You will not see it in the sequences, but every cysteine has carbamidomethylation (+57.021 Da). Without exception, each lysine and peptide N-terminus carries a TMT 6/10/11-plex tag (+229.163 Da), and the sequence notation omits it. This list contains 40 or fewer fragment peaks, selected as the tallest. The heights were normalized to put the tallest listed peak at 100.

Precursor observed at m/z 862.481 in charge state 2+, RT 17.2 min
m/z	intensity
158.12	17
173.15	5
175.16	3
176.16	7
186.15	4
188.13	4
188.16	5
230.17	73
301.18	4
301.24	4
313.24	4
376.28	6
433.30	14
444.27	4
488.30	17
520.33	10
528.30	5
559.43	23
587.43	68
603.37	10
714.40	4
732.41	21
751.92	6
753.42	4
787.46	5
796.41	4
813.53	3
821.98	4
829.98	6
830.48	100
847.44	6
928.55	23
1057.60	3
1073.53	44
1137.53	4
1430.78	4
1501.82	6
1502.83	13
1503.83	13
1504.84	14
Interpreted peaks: 376.28 -> y1 +K, 433.30 -> y2 +G, 520.33 -> y3 +S, 796.41 -> y5 +EM[Oxidation], 1137.53 -> y8 +PED, 587.43 -> b1 +K, 813.53 -> b3 +PE, 928.55 -> b4 +D, 1057.60 -> b5 +E, 603.37 -> y4-CH4SO, 732.41 -> y5-CH4SO, 847.44 -> y6-CH4SO, 1073.53 -> y8-CH4SO, 559.43 -> a1, 830.48 -> p-CH4SO++, 230.17 -> intact tag
Proposed sequence: KPEDEM[Oxidation]SGK
Estimated probability: 99%
Alternative assignments: none in contention
Modifications: oxidation on M6 | Chemical formula: C65[13C]12H129N14[15N]3O24S | Calculated mass: 1722.9431 Da | Intensity explained: 72% | Cleavages seen: 7 of 8 | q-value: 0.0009 | Species: Mus musculus | Measured neutral mass: 1722.947 Da | Order not shown by the fragments: P2-E3

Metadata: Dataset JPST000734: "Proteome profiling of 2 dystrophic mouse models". In terms of species, the sample is from Mus musculus. Sample details: strain: C57BL/6 background; material: tibialis anterior muscle; health: mixed: healthy and Duchenne muscular dystrophy models; time: 80 weeks of age; multiplexed genotypes: wild type, mdx, mdx52 (3 mice each); fraction: IEF fraction 62. Proteins were proteolysed with trypsin. Setup: Q Exactive, HCD.